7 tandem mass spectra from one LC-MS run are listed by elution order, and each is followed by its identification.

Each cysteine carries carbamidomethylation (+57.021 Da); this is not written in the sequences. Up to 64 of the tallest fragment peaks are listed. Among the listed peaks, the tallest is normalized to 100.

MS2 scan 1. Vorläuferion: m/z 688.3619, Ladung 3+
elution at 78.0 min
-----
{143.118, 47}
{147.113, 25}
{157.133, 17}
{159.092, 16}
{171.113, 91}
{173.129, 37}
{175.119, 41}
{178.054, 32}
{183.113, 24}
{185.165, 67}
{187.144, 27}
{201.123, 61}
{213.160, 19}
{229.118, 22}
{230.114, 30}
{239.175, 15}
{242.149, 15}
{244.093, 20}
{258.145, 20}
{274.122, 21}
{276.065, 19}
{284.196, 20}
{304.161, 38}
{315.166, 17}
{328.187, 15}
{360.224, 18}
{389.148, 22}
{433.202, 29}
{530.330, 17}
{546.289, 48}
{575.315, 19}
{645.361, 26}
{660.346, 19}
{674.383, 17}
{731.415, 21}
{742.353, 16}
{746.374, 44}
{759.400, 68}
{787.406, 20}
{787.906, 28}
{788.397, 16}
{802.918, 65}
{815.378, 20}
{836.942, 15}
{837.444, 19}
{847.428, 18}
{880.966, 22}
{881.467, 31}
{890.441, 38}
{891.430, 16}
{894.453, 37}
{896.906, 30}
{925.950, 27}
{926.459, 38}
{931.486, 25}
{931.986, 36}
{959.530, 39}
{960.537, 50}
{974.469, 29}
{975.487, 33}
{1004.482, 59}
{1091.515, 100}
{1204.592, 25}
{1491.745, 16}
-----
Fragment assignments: y1 175.119 | y7 847.428 | y12^2+ 660.346 | y14 1491.745 | y14^2+ 746.374 | y15^2+ 802.918 | y17^2+ 880.966 | y18^2+ 931.486 | b2 201.123 | b2-H2O 183.113 | a2 173.129 | y17^2+ isotope 881.467 | y18^2+ isotope 931.986
Proposed peptide: VTTGVIGDSASVKEEAVFPR picked at isotope +1 [fairly high]

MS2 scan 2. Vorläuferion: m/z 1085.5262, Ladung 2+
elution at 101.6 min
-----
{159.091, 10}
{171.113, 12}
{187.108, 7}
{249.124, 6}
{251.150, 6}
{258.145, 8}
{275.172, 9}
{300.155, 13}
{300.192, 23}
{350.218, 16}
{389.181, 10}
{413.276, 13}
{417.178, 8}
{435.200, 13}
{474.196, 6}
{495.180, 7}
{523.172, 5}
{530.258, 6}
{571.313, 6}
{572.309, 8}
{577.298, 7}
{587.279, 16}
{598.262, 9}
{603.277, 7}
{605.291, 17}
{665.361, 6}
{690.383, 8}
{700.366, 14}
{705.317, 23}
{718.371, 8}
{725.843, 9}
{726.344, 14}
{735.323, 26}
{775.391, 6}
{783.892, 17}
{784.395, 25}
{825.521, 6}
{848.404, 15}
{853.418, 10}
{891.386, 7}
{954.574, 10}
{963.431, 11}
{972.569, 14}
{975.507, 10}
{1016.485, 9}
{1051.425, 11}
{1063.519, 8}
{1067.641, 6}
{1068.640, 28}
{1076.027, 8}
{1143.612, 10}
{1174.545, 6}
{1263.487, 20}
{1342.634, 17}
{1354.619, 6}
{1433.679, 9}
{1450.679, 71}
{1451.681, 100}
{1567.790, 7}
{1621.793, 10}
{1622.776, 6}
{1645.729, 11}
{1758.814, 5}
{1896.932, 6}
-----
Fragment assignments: y2 275.172 | y3 435.200 | y4 598.262 | y5 735.323 | y6 848.404 | y7 963.431 | y11 1450.679 | y11^2+ 725.843 | b2 171.113 | b3 300.155 | b6 605.291 | b7 718.371 | y2-NH3 258.145 | b5-H2O 530.258 | b6-H2O 587.279 | b7-H2O 700.366 | a6 577.298 | a7 690.383 | parent-NH3^2+ 1076.027 | internal PYQ 389.181 | internal PYQVD 603.277 | y11^2+ isotope 726.344 | y11 isotope 1451.681
Proposed peptide: GIEFTGIPYQVDIHYCQK picked at isotope +2 [fairly high] or GIEFTGIPYQ[+0.9840]VDIHYCQK picked at isotope +1 [very low]
The extra dalton could be deamidation or an isotope peak.

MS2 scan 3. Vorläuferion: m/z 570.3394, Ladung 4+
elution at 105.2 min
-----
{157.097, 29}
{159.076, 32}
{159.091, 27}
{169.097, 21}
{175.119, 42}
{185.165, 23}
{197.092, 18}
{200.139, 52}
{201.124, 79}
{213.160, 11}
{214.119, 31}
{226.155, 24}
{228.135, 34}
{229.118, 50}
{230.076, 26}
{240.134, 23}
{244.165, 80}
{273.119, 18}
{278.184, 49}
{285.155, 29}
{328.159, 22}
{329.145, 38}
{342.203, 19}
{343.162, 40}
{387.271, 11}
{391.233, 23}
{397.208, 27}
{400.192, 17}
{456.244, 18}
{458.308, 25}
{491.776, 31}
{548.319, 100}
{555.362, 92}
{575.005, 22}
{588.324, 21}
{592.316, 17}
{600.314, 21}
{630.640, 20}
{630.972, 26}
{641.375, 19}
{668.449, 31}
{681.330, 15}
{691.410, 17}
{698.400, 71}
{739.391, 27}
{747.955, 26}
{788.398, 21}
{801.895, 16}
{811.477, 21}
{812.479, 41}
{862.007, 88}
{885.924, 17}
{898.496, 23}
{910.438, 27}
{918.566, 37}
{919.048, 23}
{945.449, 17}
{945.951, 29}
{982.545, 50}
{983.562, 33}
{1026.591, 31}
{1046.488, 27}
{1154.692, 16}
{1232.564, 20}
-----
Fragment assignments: y1 175.119 | y3 387.271 | y4 458.308 | y5 555.362 | y5^2+ 278.184 | y6 668.449 | y8 898.496 | y9 1026.591 | y10 1154.692 | y12^2+ 691.410 | y13^2+ 747.955 | y14^2+ 812.479 | y15^2+ 862.007 | y15^3+ 575.005 | b2 214.119 | b3 329.145 | b2-NH3 197.092 | internal DLI 342.203 | internal NDL 343.162 | internal DLPA 397.208 | internal NDLI 456.244
Proposed peptide: VNDLIVELNLKKDDLPAIVR picked at isotope +1 [fairly high]

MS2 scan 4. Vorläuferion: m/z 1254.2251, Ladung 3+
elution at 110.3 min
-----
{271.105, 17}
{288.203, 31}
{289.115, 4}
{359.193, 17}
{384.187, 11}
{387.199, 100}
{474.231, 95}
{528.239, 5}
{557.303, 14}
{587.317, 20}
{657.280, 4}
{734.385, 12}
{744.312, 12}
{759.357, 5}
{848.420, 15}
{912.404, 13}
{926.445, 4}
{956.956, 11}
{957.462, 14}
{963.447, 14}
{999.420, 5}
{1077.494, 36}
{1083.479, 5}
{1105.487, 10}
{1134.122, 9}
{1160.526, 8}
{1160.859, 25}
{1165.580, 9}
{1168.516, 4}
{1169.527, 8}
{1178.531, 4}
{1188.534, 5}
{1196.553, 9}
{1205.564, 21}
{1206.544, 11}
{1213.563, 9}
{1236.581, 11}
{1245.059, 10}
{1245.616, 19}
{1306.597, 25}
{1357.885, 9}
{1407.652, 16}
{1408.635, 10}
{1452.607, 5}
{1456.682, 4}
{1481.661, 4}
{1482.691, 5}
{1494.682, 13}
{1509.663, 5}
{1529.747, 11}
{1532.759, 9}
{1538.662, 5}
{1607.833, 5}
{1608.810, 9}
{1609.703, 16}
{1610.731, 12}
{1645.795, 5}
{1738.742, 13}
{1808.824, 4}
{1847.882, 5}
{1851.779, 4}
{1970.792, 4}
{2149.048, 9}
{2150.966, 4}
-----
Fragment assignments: y3 387.199 | y4 474.231 | y5 587.317 | y6 734.385 | y7 848.420 | y8 963.447 | y9 1077.494 | y10 1205.564 | y11 1306.597 | y12 1407.652 | y13 1494.682 | y14 1609.703 | y15 1738.742 | b7 657.280 | b8 744.312 | b10 912.404 | b11 999.420 | b13 1213.563 | b15 1456.682 | y10-NH3 1188.534 | b12-NH3 1083.479 | b13-NH3 1196.553 | internal NSS-H2O 271.105 | internal NSS 289.115
Proposed peptide: LAADNGDSPASTIENNSSYLEDSTTQNDNFLSPDR picked at isotope +2 [fairly high]

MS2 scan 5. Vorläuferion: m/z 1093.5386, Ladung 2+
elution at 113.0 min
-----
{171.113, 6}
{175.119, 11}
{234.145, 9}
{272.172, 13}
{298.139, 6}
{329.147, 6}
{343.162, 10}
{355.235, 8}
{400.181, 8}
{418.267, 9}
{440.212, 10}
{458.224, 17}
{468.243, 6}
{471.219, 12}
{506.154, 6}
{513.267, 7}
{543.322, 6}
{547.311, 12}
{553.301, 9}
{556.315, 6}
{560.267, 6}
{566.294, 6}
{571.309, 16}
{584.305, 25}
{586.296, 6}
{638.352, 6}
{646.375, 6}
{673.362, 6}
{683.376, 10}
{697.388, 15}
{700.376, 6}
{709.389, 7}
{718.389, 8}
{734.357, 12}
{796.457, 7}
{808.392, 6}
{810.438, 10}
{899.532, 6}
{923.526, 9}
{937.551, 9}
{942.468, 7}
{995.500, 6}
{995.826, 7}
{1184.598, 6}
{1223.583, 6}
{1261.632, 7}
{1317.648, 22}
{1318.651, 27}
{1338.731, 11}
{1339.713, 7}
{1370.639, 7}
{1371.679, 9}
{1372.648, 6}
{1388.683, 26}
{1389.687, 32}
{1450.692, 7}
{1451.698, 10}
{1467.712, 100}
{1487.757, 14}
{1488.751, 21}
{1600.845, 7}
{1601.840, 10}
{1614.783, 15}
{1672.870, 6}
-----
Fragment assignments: y5 638.352 | y6 709.389 | y7 810.438 | y8 923.526 | y12 1338.731
Proposed peptide: VDDSGMIESTNILTANTLYK picked at isotope +1 [fairly high]

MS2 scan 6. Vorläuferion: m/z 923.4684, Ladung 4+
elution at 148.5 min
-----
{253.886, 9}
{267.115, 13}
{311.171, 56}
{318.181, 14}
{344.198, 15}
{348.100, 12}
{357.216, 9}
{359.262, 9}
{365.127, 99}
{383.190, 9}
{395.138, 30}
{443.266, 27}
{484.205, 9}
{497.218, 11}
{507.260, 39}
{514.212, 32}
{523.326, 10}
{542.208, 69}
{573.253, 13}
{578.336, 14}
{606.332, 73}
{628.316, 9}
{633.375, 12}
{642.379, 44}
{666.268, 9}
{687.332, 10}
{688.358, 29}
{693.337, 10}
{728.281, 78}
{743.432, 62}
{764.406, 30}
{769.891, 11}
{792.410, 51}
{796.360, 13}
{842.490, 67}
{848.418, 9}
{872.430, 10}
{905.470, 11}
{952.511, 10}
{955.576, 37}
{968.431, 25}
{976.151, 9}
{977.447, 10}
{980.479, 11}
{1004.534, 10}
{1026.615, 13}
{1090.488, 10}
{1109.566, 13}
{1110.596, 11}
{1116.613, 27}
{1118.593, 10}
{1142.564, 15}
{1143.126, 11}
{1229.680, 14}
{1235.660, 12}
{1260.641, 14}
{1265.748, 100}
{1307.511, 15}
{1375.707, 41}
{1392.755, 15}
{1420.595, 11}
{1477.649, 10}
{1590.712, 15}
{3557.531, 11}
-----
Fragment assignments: y3 359.262 | y6 642.379 | y7 743.432 | y8 842.490 | y9 955.576 | y10 1026.615 | y13 1265.748 | y13^2+ 633.375 | b12 1307.511 | b13 1420.595 | b15 1590.712 | b19-NH3^2+ 968.431 | b21-NH3^2+ 1090.488 | a2 267.115 | internal PAAA 311.171 | internal GLF 318.181 | internal PADV 383.190 | internal PAAALV 523.326
Proposed peptide: MYFADENGHNGALGLFGSAMLAGVPAAALVTPADVIK picked at isotope +2 [fairly high]

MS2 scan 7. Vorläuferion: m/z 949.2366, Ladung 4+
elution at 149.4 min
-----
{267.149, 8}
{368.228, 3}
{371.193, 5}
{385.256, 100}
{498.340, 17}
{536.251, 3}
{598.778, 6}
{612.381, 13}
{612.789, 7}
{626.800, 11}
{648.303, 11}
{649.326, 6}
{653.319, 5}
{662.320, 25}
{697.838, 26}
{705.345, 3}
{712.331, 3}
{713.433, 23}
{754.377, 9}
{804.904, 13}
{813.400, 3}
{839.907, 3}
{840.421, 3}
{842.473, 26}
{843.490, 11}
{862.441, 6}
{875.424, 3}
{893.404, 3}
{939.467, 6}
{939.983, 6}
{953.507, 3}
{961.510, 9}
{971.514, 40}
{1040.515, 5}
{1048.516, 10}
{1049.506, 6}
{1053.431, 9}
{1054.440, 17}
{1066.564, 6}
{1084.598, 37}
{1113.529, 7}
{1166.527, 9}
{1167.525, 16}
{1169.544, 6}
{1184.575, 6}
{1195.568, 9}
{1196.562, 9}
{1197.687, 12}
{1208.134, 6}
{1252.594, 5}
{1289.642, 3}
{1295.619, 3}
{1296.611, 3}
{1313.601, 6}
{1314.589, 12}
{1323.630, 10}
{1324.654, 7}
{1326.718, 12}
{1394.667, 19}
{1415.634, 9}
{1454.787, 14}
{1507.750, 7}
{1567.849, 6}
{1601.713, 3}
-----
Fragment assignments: y3 385.256 | y4 498.340 | y5 612.381 | y6 713.433 | y7 842.473 | y8 971.514 | y9 1084.598 | y10 1197.687 | y11 1326.718 | y12 1454.787 | b8 862.441 | b11 1195.568 | b12 1252.594 | b12^2+ 626.800 | b13 1323.630 | b13^2+ 662.320 | b14 1394.667 | b14^2+ 697.838 | b15 1507.750 | b15^2+ 754.377 | b16^2+ 804.904 | y3-NH3 368.228 | y8-H2O 953.507 | b13-H2O^2+ 653.319 | b17-NH3^2+ 839.907 | b18-NH3^2+ 875.424 | internal LQE 371.193 | b11 isotope 1196.562
Proposed peptide: VVDNPSHLADFGAALTSAESNQLQEILEETNIPIR picked at isotope +2 [fairly high] or VVDNPSHLADFGAALTSAESN[+0.9840]QLQEILEETNIPIR picked at isotope +1 [very low]
The extra dalton could be deamidation or an isotope peak.

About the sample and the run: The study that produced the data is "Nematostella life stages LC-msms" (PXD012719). Organism: Nematostella vectensis. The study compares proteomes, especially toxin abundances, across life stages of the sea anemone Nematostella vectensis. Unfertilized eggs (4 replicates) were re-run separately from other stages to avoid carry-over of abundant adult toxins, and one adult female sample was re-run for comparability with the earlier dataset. The peptides come from proteins digested with trypsin. The mass spectrometer used was Q Exactive, with HCD as the fragmentation method.